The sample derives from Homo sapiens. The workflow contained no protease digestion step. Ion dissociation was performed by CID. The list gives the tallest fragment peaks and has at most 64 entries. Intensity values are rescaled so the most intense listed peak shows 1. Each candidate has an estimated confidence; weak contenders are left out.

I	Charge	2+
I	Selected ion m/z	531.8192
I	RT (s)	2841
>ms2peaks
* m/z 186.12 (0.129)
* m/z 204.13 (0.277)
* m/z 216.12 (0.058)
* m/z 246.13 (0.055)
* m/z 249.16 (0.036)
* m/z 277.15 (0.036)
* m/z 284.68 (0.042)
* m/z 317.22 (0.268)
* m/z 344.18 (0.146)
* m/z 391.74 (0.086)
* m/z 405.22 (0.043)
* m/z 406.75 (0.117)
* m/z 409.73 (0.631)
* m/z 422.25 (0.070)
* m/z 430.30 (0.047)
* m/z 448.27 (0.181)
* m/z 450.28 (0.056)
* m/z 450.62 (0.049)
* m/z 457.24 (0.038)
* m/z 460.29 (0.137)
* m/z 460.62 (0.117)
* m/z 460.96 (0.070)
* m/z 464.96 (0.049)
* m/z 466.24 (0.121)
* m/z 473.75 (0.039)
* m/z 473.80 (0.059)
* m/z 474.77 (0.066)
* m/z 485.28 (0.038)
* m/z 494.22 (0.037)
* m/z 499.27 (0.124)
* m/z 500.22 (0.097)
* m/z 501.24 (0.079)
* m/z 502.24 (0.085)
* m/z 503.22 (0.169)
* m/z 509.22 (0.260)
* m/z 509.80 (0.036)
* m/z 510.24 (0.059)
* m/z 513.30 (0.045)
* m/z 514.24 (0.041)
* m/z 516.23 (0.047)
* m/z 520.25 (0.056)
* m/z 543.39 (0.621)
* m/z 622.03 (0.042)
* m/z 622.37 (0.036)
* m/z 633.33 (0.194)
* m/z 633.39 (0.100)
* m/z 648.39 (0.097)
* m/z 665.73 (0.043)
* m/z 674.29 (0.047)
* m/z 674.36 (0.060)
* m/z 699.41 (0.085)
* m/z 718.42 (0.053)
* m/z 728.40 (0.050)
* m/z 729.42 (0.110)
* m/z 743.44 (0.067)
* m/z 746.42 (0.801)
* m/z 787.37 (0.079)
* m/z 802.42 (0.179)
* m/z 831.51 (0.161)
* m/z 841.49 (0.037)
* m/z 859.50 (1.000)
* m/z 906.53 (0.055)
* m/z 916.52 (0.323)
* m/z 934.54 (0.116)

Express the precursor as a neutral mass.
1061.624 Da, where the mass equals 2 times (m/z − 1.00728).

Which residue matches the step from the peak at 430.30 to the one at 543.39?
The gap amounts to 113.09; the matching residue is leucine or isoleucine (L/I) at residue mass 113.08.

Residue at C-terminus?
Residue: lysine (K).

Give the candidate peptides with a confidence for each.
RTFDLLIGK
Reliability: confident

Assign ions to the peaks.
b7 at 859.50 | b6 at 746.42 | y5 at 543.39 | b8 at 916.52 | y2 at 204.13 | y3 at 317.22 | b5 at 633.33 | b4-NH3 at 503.22 | a7 at 831.51 | y2-H2O at 186.12 | b4-H2O at 502.24 | b4 at 520.25 | y8 at 906.53 | a6 at 718.42 | b6-H2O at 728.40 | y4 at 430.30 | b3 at 405.22 | b7-H2O at 841.49

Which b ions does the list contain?
b3, b4, b5, b6, b7 and b8.

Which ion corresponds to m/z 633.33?
The signal at m/z 633.33 corresponds to b5, namely the first 5 residues (RTFDL), charge 1+.